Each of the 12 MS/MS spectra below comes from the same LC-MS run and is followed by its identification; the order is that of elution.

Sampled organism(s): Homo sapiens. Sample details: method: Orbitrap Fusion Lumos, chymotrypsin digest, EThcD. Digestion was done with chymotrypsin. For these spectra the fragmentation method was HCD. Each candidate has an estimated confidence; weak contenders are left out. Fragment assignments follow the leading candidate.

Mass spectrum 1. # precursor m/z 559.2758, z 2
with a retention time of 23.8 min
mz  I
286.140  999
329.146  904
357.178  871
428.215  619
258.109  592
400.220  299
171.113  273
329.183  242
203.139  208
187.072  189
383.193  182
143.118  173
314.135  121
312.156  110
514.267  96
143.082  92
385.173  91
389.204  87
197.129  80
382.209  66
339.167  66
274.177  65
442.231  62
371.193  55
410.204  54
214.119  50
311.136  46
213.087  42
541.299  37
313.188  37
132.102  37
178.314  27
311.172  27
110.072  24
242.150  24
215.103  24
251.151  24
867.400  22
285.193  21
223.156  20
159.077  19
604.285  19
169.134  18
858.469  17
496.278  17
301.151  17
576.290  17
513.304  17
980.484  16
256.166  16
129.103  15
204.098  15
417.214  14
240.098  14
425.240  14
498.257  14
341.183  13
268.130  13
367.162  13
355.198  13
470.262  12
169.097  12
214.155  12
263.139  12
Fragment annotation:
- Imm-H, 110.072
- a2, 223.156
- b2, 251.151
- y2, 263.139
- y4, 417.214
- y5, 514.267
- a5, 576.290
- b5, 604.285
- y8, 867.400
- y9, 980.484
Possible sequences:
1. HLESHPPGPF: high, 90%
Modified residues: none | Error: +1.6 ppm | Matched intensity: 4% | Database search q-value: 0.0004 | Protein: Cadherin-16 (CDH16, O75309) | Residues: 271-280 | Organism: Homo sapiens

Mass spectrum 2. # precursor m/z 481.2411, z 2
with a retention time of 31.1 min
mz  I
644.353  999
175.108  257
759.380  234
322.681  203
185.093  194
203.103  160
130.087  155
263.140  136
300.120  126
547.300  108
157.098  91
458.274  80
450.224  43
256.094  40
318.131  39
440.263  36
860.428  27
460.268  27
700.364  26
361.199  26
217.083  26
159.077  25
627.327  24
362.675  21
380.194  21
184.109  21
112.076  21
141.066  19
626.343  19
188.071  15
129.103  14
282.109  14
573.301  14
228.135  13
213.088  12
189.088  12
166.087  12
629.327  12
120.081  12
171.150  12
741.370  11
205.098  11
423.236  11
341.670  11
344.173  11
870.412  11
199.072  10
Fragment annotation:
- a2, 175.108
- b2-H2O, 185.093
- internal TD-CO, 189.088
- internal TD-H2O, 199.072
- b2, 203.103
- y1, 205.098
- internal DP, 213.088
- internal TD, 217.083
- b3-H2O, 300.120
- b3, 318.131
- y5²⁺, 322.681
- y2-NH3, 344.173
- y2, 361.199
- y6²⁺, 380.194
- internal PSVR, 440.263
- y3, 460.268
- y4, 547.300
- y5-H2O, 626.343
- y5-NH3, 627.327
- y5, 644.353
- y6-H2O, 741.370
- y6, 759.380
- y7, 860.428
Possible sequences:
1. TTDPSVRW: very high, 99%
Modified residues: none | Error: +1.2 ppm | Matched intensity: 76% | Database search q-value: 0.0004

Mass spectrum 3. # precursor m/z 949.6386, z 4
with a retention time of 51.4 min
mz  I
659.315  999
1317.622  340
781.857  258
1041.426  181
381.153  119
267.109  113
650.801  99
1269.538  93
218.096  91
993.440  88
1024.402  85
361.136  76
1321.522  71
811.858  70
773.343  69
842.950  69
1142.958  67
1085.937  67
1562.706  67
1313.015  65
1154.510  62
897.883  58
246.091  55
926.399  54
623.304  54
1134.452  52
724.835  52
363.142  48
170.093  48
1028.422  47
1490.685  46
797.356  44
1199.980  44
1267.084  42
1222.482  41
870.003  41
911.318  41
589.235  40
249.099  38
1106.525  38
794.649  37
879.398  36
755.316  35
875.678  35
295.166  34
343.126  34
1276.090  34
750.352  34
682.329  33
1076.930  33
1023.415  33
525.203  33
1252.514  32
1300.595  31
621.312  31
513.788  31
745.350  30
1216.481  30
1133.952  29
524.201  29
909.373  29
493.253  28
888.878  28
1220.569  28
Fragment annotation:
- b2-H2O, 249.099
- b2, 267.109
- b3-H2O, 363.142
- b3, 381.153
- y6, 682.329
- b13²⁺, 755.316
- y7, 797.356
- b14²⁺, 811.858
- b16-H2O²⁺, 888.878
- b16²⁺, 897.883
- y8-NH3, 909.373
- y8, 926.399
- y9-H2O, 1023.415
- y9-NH3, 1024.402
- b18²⁺, 1028.422
- y9, 1041.426
- b19-H2O²⁺, 1076.930
- b19²⁺, 1085.937
- b20-H2O²⁺, 1133.952
- b20-H2O²⁺+i, 1134.452
- b20²⁺, 1142.958
- y10, 1154.510
- b21²⁺, 1199.980
- y11-NH3, 1252.514
- y11, 1269.538
- b23-NH3²⁺, 1313.015
- b23²⁺, 1321.522
Possible sequences:
1. EHNPDQLDSDSDRIGDTC[Carbamidomethyl]DNNQDIDEDGHQNNL: high, 90%
Modified residues: carbamidomethylation on C18 | Error: +0.9 ppm | Matched intensity: 34% | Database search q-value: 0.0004 | Protein: Thrombospondin-1 (THBS1, P07996) | Residues: 839-871 | Organism: Homo sapiens

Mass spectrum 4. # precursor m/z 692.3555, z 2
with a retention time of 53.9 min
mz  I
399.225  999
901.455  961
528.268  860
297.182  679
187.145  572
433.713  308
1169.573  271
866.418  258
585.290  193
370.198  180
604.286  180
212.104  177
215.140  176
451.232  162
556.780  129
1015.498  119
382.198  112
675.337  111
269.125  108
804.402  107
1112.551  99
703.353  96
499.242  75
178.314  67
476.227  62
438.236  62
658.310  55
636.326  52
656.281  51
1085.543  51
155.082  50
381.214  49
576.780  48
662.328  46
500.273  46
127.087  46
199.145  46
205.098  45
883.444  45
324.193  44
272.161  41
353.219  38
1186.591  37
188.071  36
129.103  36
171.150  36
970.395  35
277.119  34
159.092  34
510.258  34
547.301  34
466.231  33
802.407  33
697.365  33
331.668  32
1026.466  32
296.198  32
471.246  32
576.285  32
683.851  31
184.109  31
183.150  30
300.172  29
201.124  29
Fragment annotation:
- internal GP-CO, 127.087
- internal GP, 155.082
- Imm-W, 159.092
- internal PN-CO, 184.109
- a2, 187.145
- internal TV, 201.124
- y1, 205.098
- internal PN, 212.104
- b2, 215.140
- internal GPN, 269.125
- b3, 272.161
- y7²⁺, 451.232
- b5-NH3, 466.231
- y3, 476.227
- y8-H2O²⁺, 499.242
- y9²⁺, 556.780
- y10-H2O²⁺, 576.285
- y10-NH3²⁺, 576.780
- y10²⁺, 585.290
- y4, 604.286
- internal PTVQRD, 697.365
- y5, 703.353
- y6, 804.402
- y7-H2O, 883.444
- y7, 901.455
- y8, 1015.498
- y9, 1112.551
- y10, 1169.573
Possible sequences:
1. TLGPNPTVQRDW: very high, 99%
Modified residues: none | Error: +1.6 ppm | Matched intensity: 46% | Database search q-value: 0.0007 | Protein: Cadherin-16 (CDH16, O75309) | Residues: 705-716 | Organism: Homo sapiens

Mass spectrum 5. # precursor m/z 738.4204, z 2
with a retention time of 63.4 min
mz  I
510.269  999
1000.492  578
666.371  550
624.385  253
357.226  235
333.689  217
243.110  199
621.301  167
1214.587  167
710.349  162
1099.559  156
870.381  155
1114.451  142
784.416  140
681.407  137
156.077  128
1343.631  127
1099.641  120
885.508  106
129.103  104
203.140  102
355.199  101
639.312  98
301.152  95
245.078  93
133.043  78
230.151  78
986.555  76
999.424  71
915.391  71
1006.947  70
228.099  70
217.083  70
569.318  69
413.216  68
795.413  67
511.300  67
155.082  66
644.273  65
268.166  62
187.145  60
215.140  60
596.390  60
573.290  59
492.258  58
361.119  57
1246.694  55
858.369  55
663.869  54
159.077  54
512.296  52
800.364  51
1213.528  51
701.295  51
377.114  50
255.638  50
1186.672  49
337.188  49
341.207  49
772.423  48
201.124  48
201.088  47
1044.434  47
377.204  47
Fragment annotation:
- y2, 203.140
- b2, 230.151
- y4, 377.204
- b5, 573.290
- b13-H2O²⁺, 663.869
- b7, 772.423
- b8, 885.508
- b9, 986.555
- b10, 1099.641
- b11, 1186.672
- y12, 1246.694
Possible sequences:
1. TKDIDKAITISSAL: high, 90%
Modified residues: none | Error: +1.3 ppm | Matched intensity: 10% | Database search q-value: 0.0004 | Protein: Aldehyde dehydrogenase 1A1 (ALDH1A1, P00352) | Residues: 434-447 | Organism: Homo sapiens

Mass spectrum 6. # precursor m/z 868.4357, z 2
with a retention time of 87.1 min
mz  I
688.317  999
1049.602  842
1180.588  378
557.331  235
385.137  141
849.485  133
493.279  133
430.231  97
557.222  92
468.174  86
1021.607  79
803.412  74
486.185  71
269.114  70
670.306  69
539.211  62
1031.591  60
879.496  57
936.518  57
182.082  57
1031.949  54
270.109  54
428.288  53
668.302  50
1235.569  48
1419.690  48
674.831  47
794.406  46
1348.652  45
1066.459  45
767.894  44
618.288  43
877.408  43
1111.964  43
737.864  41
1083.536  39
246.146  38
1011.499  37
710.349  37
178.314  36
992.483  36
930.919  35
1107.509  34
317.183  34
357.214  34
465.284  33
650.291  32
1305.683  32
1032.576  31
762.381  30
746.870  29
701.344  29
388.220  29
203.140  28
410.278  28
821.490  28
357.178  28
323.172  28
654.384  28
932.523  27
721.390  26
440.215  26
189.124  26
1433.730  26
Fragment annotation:
- y2, 189.124
- y3, 246.146
- y4, 317.183
- y5, 388.220
- b12²⁺, 618.288
- b7-H2O, 650.291
- b7, 668.302
- b13²⁺, 674.831
- b14-H2O²⁺, 701.344
- b14²⁺, 710.349
- b10, 992.483
- b11, 1107.509
- b12, 1235.569
- b13, 1348.652
- b14, 1419.690
Possible sequences:
1. GHPSSTTPNLDQLAAGGL: high, 90%
Modified residues: none | Error: +1.8 ppm | Matched intensity: 11% | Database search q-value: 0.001 | Protein: Arylsulfatase A (ARSA, P15289) | Residues: 40-57 | Organism: Homo sapiens
Looks chimeric with: SLKVEPPQGIPGDDTAL (2+, m/z 868.96): y2 203.140, b4 428.288, b5 557.331, b6 654.384, y7 688.317, b8 879.496, b9 936.518, b10 1049.602, y11 1083.536, y12 1180.588, b14 1433.730

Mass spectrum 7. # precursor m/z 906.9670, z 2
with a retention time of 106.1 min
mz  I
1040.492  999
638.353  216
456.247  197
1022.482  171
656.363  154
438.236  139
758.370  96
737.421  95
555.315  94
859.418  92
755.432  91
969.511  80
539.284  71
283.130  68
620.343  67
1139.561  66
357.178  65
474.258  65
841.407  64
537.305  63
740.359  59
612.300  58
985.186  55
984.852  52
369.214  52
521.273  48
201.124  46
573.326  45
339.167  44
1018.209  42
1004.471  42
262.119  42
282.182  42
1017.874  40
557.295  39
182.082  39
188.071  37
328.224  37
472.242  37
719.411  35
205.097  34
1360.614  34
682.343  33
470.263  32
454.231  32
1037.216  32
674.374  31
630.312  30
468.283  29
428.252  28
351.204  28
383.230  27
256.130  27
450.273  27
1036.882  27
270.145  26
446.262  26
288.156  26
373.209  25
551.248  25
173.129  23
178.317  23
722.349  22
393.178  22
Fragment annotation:
- a2, 173.129
- y1, 182.082
- b2, 201.124
- b3-H2O, 270.145
- y2, 283.130
- b3, 288.156
- b4-H2O, 357.178
- internal SSVV, 373.209
- y3-H2O, 393.178
- a5, 446.262
- b5-H2O, 456.247
- internal PSSSL, 472.242
- b5, 474.258
- y5-H2O, 551.248
- b6-H2O, 555.315
- b6, 573.326
- b7-H2O, 656.363
- b7, 674.374
- y6, 682.343
- b8-H2O, 755.432
- y10-H2O, 1022.482
- y10, 1040.492
- y11, 1139.561
Possible sequences:
1. SLSSVVTVPSSSLGTQTY: very high, 99%
Modified residues: none | Error: +2.3 ppm | Matched intensity: 53% | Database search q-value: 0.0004

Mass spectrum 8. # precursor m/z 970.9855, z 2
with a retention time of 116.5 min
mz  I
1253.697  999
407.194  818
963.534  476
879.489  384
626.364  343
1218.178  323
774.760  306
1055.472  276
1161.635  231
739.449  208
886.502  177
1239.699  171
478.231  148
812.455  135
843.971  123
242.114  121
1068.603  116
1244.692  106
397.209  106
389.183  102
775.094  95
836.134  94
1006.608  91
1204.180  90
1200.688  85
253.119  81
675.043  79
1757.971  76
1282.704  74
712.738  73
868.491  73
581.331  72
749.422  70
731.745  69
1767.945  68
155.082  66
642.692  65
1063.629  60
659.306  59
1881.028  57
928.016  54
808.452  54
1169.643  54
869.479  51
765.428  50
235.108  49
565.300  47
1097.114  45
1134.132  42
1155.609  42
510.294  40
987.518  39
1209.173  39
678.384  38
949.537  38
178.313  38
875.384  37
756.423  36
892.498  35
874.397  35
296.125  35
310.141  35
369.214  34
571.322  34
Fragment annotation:
- y2, 296.125
- b5, 571.322
- b8-H2O, 868.491
- b8-NH3, 869.479
- b8, 886.502
- y9, 1055.472
- b12, 1282.704
Possible sequences:
1. SKNQLTTLPEGIFDTNY: high, 90%
Modified residues: none | Error: +1.9 ppm | Matched intensity: 9% | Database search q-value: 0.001 | Protein: Carboxypeptidase N subunit 2 (CPN2, P22792) | Residues: 369-385 | Organism: Homo sapiens
Looks chimeric with: RAVAIDLPGLGHSKEAAAPAPIGELAPGSF (3+, m/z 971.53): y2 253.119, y3 310.141, y4 407.194, y5 478.231, b6 626.364, b7 739.449, y10 987.518, b10 1006.608, b11 1063.629, y12 1155.609, b12 1200.688, b18 1757.971

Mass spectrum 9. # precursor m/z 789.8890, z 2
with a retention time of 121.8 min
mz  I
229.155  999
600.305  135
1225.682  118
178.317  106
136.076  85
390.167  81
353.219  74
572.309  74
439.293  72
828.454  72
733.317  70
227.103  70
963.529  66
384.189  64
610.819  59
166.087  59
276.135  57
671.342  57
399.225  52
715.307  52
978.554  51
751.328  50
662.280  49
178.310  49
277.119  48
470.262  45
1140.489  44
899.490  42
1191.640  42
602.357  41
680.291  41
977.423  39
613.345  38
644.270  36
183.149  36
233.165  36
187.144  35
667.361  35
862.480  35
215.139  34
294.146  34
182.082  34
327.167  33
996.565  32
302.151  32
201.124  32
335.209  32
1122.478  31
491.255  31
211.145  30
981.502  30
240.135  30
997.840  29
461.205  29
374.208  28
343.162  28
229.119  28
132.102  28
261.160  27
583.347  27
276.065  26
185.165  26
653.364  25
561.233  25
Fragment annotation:
- y1, 132.102
- Imm-Y, 136.076
- y2-H2O, 211.145
- internal PE, 227.103
- y2, 229.155
- b4-H2O, 327.167
- internal YPL, 374.208
- internal PEY, 390.167
- y4, 439.293
- internal YAPE, 461.205
- internal PEYPL, 600.305
- y5, 602.357
- b7-H2O, 662.280
- b7, 680.291
- b8-H2O, 733.317
- b8, 751.328
- y7, 828.454
- y8, 899.490
- b10, 977.423
- b11-H2O, 1122.478
- b11, 1140.489
Possible sequences:
1. ATTADGYAPEYPLPL: high, 90%
Modified residues: none | Error: +1.3 ppm | Matched intensity: 52% | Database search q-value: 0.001 | Protein: Desmocollin-1 (DSC1, Q08554) | Residues: 214-228 | Organism: Homo sapiens

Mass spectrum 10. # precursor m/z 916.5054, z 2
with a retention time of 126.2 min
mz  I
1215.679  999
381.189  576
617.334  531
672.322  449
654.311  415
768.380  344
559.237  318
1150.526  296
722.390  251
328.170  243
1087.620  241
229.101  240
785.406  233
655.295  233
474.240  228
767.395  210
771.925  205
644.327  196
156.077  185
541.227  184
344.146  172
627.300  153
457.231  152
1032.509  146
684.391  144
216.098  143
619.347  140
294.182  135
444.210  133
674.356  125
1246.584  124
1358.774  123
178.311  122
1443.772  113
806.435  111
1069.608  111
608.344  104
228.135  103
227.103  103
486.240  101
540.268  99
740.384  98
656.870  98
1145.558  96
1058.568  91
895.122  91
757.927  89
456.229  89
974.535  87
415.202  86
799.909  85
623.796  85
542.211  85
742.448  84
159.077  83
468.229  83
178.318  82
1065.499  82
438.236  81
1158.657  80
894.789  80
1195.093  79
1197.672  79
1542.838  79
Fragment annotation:
- internal PMV, 328.170
- internal PMVS, 415.202
- b4-H2O, 456.229
- b4, 474.240
- internal PMVSA, 486.240
- b11²⁺, 608.344
- y6, 617.334
- b12²⁺, 656.870
- b6, 674.356
- b13²⁺, 722.390
- b14²⁺, 771.925
- b15-H2O²⁺, 806.435
- b9, 974.535
- b10-H2O, 1069.608
- b10, 1087.620
- y11, 1158.657
- b11-H2O, 1197.672
- b11, 1215.679
- y13, 1358.774
- b13, 1443.772
- b14, 1542.838
Possible sequences:
1. DMKVSLKTALQPMVSAL: very high, 99%
Modified residues: none | Error: +0.8 ppm | Matched intensity: 36% | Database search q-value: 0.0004 | Protein: Uromodulin (UMOD, P07911) | Residues: 430-446 | Organism: Homo sapiens

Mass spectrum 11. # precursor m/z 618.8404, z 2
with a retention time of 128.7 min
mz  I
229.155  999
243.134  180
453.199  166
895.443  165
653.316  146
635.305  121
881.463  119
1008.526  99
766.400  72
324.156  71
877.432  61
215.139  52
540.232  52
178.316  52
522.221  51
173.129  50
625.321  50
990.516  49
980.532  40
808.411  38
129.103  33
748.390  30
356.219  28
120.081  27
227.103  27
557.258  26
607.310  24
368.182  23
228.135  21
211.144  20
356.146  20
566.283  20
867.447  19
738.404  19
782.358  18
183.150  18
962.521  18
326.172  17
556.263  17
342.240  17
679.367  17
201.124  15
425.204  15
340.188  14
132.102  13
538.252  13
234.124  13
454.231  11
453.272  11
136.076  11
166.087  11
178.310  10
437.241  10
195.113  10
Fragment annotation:
- y1, 132.102
- internal SL-CO, 173.129
- internal PP, 195.113
- internal SL, 201.124
- y2-H2O, 211.144
- a2, 215.139
- internal PE, 227.103
- y2, 229.155
- b2, 243.134
- internal PPE, 324.156
- internal ELP, 340.188
- y3, 342.240
- internal PEE, 356.146
- b3, 356.219
- internal ELPP, 437.241
- internal PPEE, 453.199
- b4, 453.272
- internal PPEES, 540.232
- internal PEESL, 556.263
- internal PPEESL, 653.316
- b6, 679.367
- y7-H2O, 766.400
- b7, 808.411
- a8, 867.447
- b8-H2O, 877.432
- y8, 881.463
- b8, 895.443
- a9, 980.532
- b9-H2O, 990.516
- b9, 1008.526
Possible sequences:
1. LELPPEESLPL: very high, 99%
Modified residues: none | Error: +1.1 ppm | Matched intensity: 80% | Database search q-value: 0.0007 | Protein: Putative hydrolase DDAH2 (DDAH2, O95865) | Residues: 61-71 | Organism: Homo sapiens

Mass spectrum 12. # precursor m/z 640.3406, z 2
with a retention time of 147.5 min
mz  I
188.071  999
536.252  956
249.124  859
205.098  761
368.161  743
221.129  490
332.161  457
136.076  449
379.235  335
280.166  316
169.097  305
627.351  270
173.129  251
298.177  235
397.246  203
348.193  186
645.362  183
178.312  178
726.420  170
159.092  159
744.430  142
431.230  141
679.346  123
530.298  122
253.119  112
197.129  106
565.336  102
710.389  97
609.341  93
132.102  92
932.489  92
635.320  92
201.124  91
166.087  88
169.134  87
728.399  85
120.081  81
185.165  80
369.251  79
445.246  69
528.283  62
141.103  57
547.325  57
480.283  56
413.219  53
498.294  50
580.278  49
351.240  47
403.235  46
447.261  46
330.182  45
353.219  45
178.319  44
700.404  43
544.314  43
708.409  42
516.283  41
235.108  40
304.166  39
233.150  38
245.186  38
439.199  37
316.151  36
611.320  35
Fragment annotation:
- Imm-F, 120.081
- Imm-Y, 136.076
- internal PA-CO, 141.103
- Imm-W, 159.092
- internal PA, 169.097
- internal VP-CO, 169.134
- internal VT-CO, 173.129
- internal VP, 197.129
- internal VT, 201.124
- y1, 205.098
- a2, 221.129
- internal AY, 235.108
- b2, 249.124
- internal PVT-H2O, 280.166
- internal PVT, 298.177
- b3-H2O, 330.182
- internal PAY, 332.161
- b3, 348.193
- y2, 368.161
- internal VPVT, 397.246
- internal VPAY, 431.230
- y3, 439.199
- b4, 445.246
- y4, 536.252
- b5, 544.314
- internal PVTVPA, 565.336
- b6-H2O, 627.351
- y5, 635.320
- b6, 645.362
- b7-H2O, 726.420
- b7, 744.430
- y8, 932.489
Possible sequences:
1. TFVPVTVPAYW: very high, 99%
Modified residues: none | Error: +1.4 ppm | Matched intensity: 71% | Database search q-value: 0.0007 | Protein: Napsin-A (NAPSA, O96009) | Residues: 248-258 | Organism: Homo sapiens